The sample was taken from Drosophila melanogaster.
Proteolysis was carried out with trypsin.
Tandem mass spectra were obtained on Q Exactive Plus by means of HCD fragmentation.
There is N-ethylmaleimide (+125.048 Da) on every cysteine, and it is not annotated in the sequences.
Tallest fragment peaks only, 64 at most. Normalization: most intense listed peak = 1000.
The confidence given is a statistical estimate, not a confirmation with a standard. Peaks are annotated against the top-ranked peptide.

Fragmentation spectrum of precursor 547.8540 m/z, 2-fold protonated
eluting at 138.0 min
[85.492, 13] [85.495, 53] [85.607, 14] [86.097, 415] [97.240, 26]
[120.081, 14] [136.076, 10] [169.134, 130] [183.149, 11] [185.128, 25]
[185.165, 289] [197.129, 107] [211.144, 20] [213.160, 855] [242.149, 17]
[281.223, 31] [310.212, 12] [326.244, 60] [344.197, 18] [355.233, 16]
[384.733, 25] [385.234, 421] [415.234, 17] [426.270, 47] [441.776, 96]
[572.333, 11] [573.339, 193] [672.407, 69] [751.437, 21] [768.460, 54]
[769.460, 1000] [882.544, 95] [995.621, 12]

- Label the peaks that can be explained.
  86.097: imm L/I | 120.081: imm F | 169.134: internal PV-CO | 183.149: internal IP-CO | 185.128: y1 | 185.165: a2 | 197.129: internal PV | 211.144: internal IP | 213.160: b2 | 242.149: y2 | 310.212: internal IPV | 326.244: b3 | 344.197: internal PVF | 355.233: y3 | 385.234: y7^2 | 415.234: internal PVFA | 426.270: y4 | 441.776: y8^2 | 573.339: y5 | 672.407: y6 | 769.460: y7 | 882.544: y8 | 995.621: y9

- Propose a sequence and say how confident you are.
  VLIPVFALGR[+10.0083], probability 0.99

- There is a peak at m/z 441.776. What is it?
  m/z 441.776 is assigned as y8^2, that is, the last 8 residues (IPVFALGR), charge 2+.

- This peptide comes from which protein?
  Integrator complex subunit 11 (IntS11, Q9VAH9), residues 235 to 244.

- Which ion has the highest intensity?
  Assignment for m/z 769.460: y7, i.e. the last 7 residues (PVFALGR), charge 1+.